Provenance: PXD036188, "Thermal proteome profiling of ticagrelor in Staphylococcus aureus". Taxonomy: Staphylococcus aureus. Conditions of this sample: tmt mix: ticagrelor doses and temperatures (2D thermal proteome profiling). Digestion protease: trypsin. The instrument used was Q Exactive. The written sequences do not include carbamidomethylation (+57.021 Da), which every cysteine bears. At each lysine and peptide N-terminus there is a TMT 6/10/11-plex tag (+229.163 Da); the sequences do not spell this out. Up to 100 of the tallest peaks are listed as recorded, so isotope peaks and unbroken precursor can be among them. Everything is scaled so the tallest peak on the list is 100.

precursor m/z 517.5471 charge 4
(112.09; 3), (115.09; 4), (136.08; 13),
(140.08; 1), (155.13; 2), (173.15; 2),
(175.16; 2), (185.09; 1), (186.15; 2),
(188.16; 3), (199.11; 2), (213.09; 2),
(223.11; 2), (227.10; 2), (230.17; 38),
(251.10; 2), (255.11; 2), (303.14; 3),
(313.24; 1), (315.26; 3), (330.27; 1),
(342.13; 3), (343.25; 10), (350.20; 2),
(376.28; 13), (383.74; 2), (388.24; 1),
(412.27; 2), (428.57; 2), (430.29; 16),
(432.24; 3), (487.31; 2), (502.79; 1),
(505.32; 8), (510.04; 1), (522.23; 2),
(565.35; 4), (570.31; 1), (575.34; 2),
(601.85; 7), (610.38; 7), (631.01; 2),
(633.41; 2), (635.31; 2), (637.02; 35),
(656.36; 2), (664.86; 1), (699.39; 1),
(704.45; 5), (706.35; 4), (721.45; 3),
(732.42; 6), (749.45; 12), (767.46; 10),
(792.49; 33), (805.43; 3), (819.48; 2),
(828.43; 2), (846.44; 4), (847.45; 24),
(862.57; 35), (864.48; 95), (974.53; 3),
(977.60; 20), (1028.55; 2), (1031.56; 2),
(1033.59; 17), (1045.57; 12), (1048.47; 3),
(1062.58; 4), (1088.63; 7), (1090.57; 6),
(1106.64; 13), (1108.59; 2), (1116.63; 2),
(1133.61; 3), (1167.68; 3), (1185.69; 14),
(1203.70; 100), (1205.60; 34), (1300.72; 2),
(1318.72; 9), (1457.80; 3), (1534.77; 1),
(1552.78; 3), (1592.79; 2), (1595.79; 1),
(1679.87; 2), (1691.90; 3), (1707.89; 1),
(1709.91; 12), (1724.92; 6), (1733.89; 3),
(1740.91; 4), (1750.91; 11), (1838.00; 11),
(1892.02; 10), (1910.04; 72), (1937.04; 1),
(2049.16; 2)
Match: LSYRDPEDKEK
Confidence: 99%
Lower-ranked matches: nothing close
Modifications: only the fixed ones
Elemental formula: C83[13C]12H154N19[15N]3O28
Calculated monoisotopic mass: 2066.1617 Da
Matched intensity: 61%
Bonds covered: 9 of 10
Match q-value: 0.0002
Residues whose order the peaks leave open: Y3-R4
Peak identities: 112.09 [immonium R-NH3]; 136.08 [immonium Y]; 185.09 [int. DP-CO]; 199.11 [int. PE-CO]; 213.09 [int. DP]; 223.11 [int. SY-CO]; 227.10 [int. PE]; 230.17 [tag ion]; 251.10 [int. SY]; 315.26 [a1]; 342.13 [int. DPE]; 343.25 [b1]; 376.28 [y1]; 412.27 [b2-H2O]; 430.29 [b2]; 487.31 [y2-H2O]; 505.32 [y2]; 522.23 [int. SYRD]; 565.35 [a3]; 575.34 [b3-H2O]; 699.39 [int. PEDK]; 721.45 [a4]; 732.42 [b4-NH3]; 749.45 [b4]; 828.43 [int. PEDKE]; 847.45 [b5-NH3]; 862.57 [y3]; 864.48 [b5]; 977.60 [y4]; 1062.58 [a7]; 1088.63 [y5-H2O]; 1090.57 [b7]; 1106.64 [y5]; 1185.69 [y6-H2O]; 1203.70 [y6]; 1205.60 [b8]; 1300.72 [y7-H2O]; 1318.72 [y7]; 1457.80 [y8-NH3]; 1691.90 [b10]; 1707.89 [y10-NH3]; 1724.92 [y10]